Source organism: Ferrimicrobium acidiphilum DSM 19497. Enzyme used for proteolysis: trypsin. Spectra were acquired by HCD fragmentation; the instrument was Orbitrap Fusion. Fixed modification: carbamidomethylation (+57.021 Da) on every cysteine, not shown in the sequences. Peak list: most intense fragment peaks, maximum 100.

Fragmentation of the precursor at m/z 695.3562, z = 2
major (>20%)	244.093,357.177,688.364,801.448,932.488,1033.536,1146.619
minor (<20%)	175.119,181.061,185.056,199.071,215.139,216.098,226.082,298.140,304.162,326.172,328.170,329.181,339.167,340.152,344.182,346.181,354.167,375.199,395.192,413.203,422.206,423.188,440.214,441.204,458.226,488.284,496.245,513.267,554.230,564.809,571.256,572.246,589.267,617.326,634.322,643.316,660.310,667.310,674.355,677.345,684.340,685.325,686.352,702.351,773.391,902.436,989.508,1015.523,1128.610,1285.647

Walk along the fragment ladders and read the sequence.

The precursor has m/z 695.3562 and charge 2+, which gives a neutral mass of 1388.698 Da.

The y-ion series, read from the C-terminus, with a start of 19.018 (water plus a proton):
y1 175.119: +156.101 = R
y2 304.162: +129.043 = E
y3 375.199: +71.037 = A
y4 488.284: +113.085 = L/I
y5 617.326: +129.042 = E
y6 688.364: +71.038 = A
y7 801.448: +113.084 = L/I
y8 932.488: +131.040 = M
y9 1033.536: +101.048 = T
y10 1146.619: +113.083 = L/I
Delta mass, final y ion to intact peptide (MH+): 243.09 = a gap consistent with D + Q, or E + N, or G + W

We read the b series from the N-terminus, starting from a proton (1.007):
b2 244.093: +243.086 = a gap consistent with D + Q, or E + N, or G + W
b3 357.177: +113.084 = L/I
b4 458.226: +101.049 = T
b5 589.267: +131.041 = M
b6 702.351: +113.084 = L/I
b7 773.391: +71.040 = A
b8 902.436: +129.045 = E
b9 1015.523: +113.087 = L/I
MH+ minus water minus the last b ion: 356.17 = a gap, not read here

From these steps alone: [243.086]LTMLAELAER. Read L as L or I.

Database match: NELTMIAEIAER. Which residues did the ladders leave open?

NE accounts for the 243.086 gap (calc. 243.086).
Its calculated mass is 1388.697 Da, and the precursor gives 1388.698.

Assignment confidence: 0.99
Labelled peaks: 175.12 y1 | 215.14 int LT | 216.10 a2 | 226.08 b2-H2O | 244.09 b2 | 304.16 y2 | 326.17 int ELT-H2O | 328.17 int LTM-H2O | 329.18 a3 | 339.17 b3-H2O | 340.15 b3-NH3 | 344.18 int ELT | 346.18 int LTM | 357.18 b3 | 375.20 y3 | 440.21 b4-H2O | 458.23 b4 | 488.28 y4 | 564.81 y10-H2O 2+ | 571.26 b5-H2O | 589.27 b5 | 617.33 y5 | 674.36 a6 | 684.34 b6-H2O | 685.33 b6-NH3 | 686.35 prec-H2O 2+ | 688.36 y6 | 702.35 b6 | 773.39 b7 | 801.45 y7 | 902.44 b8 | 932.49 y8 | 1015.52 b9 | 1033.54 y9 | 1128.61 y10-H2O | 1146.62 y10